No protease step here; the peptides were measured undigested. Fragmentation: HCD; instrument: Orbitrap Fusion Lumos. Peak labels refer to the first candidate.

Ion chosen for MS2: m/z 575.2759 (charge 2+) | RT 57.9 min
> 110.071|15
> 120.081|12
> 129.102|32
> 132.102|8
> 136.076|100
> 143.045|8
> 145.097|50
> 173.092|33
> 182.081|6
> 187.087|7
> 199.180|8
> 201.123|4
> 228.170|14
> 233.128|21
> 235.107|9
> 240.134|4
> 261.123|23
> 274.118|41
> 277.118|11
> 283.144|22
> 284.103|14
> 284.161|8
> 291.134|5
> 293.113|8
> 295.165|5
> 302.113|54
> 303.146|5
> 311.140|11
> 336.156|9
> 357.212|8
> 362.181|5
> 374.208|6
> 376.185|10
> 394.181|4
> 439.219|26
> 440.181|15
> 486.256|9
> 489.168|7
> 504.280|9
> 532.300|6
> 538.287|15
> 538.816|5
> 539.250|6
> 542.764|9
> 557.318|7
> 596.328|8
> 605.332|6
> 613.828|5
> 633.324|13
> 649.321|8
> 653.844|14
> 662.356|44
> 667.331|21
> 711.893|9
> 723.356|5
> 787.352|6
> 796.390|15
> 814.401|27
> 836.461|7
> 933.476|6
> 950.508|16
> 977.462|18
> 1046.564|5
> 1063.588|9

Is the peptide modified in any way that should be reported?
No, none.

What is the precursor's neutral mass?
1148.537 Da, from (m/z − 1.00728) × 2.

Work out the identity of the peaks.
182.081: y1, 439.219: y3, 538.287: y4, 667.331: y5, 814.401: y6, 977.462: y7, 173.092: b2, 336.156: b3, 293.113: y2-H2O, 649.321: y5-H2O, 796.390: y6-H2O, 145.097: a2, 357.212: internal EVK, 376.185: internal FEV, 440.181: internal YFE, 486.256: internal EVKE, 504.280: internal FEVK, 539.250: internal YFEV, 120.081: imm(F), 136.076: imm(Y)

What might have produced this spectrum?
TAYFEVKEY (99%)

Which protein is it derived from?
Complement C5 (C5, P01031), residues 214 to 222.

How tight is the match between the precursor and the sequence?
From the calculated m/z, 575.2768, an error of -1.5 ppm follows.